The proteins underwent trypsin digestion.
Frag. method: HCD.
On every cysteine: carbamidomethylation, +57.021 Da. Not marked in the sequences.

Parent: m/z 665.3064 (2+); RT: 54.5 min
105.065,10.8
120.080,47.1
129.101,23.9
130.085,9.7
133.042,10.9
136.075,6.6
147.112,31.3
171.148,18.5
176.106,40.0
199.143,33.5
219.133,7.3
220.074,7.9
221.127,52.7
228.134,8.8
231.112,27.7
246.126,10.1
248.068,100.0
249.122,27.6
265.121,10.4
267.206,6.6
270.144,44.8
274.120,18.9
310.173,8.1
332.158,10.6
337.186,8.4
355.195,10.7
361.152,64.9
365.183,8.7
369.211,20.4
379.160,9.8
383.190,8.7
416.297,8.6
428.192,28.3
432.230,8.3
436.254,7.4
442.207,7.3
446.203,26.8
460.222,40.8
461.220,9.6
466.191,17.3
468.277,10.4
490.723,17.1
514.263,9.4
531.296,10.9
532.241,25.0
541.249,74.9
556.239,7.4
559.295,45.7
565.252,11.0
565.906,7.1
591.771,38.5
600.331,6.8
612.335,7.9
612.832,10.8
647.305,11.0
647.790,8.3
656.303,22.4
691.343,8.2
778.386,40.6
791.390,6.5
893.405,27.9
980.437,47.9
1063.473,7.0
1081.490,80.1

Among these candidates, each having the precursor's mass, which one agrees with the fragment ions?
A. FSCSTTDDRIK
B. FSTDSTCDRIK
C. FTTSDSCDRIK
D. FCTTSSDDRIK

Option C. A count of matched b and y ions gives 3 for A, 4 for B, 11 for C and 3 for D.

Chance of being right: 0.99
Identified fragments: 120.08 is F immonium, 129.10 is y1-H2O, 130.09 is y1-NH3, 133.04 is C(cam) immonium, 147.11 is y1, 220.07 is int SC-CO, 221.13 is a2, 231.11 is b2-H2O, 248.07 is int SC, 249.12 is b2, 332.16 is b3-H2O, 416.30 is y3, 490.72 is y8 2+, 532.24 is y9-H2O 2+, 541.25 is y9 2+, 591.77 is y10 2+, 656.30 is precursor-H2O 2+, 691.34 is y5, 778.39 is y6, 893.41 is y7, 980.44 is y8, 1063.47 is y9-H2O, 1081.49 is y9